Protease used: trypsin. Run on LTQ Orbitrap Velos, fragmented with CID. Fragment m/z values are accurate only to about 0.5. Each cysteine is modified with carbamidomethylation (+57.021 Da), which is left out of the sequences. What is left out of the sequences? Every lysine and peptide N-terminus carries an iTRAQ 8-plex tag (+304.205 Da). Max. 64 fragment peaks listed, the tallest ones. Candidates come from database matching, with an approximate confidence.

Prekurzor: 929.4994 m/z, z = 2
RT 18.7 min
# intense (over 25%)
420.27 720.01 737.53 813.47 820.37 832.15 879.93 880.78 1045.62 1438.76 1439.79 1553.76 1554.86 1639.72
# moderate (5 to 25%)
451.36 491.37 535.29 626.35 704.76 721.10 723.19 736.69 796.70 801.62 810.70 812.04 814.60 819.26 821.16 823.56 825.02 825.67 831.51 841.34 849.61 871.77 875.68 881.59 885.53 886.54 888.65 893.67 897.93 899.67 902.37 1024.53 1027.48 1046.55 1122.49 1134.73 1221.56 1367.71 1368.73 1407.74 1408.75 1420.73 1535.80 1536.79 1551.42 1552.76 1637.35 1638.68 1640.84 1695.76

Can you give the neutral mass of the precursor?
Subtract 1.00728 from the m/z and multiply the result by 2: 1856.984 Da.

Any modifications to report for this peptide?
Modifications to report: none.

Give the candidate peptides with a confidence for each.
DAPGREDNTFK
P(correct): 98%

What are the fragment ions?
b1 = 420.27; y1 = 451.36; b2 = 491.37; y10++ = 720.01; b5 = 801.62; y4 = 813.47; y4 M+1 = 814.60; b7-H2O = 1027.48; b7 = 1045.62; b7 M+1 = 1046.55; y9 = 1367.71; b10 = 1407.74; b10 M+1 = 1408.75; y10-H2O = 1420.73; y10 = 1438.76; y10 M+1 = 1439.79

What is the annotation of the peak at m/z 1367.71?
Ion y9 is the peak at m/z 1367.71: the last 9 residues (PGREDNTFK), charge 1+.